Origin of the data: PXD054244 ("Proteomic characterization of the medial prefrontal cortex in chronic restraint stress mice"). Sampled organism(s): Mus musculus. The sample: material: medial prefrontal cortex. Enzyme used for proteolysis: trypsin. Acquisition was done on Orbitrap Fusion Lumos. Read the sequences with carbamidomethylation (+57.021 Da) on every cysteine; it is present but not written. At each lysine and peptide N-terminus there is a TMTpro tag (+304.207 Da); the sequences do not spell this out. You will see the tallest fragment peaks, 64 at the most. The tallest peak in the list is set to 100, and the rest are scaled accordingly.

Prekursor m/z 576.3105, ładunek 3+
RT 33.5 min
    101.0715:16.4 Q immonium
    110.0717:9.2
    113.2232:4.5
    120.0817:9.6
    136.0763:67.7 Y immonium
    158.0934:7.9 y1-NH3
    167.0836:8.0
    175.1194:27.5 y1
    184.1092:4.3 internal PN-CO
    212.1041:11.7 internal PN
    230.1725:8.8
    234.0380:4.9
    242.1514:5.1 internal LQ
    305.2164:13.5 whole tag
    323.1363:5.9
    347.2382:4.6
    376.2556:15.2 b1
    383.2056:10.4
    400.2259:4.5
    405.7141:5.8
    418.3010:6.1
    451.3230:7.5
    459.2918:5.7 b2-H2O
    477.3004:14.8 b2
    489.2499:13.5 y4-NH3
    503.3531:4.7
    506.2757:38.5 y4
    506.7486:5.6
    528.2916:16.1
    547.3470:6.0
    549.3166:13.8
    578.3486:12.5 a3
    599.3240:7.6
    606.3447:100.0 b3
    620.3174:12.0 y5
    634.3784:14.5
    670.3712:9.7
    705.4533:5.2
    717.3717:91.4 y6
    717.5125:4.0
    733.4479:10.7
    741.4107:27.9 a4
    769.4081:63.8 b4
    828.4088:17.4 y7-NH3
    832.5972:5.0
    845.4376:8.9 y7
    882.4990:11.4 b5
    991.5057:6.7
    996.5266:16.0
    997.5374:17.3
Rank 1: ATEYLQPNPAYR
Estimated confidence: 99%
Other contenders: none
Chemical formula: C72[13C]7H120N18[15N]2O23
Intensity explained: 72%
Cleavages seen: 9 of 11
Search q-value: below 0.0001
From protein: Endophilin-A3 (Sh3gl3, Q62421)
Protein's organism: Mus musculus
Observed mass: 1725.910 Da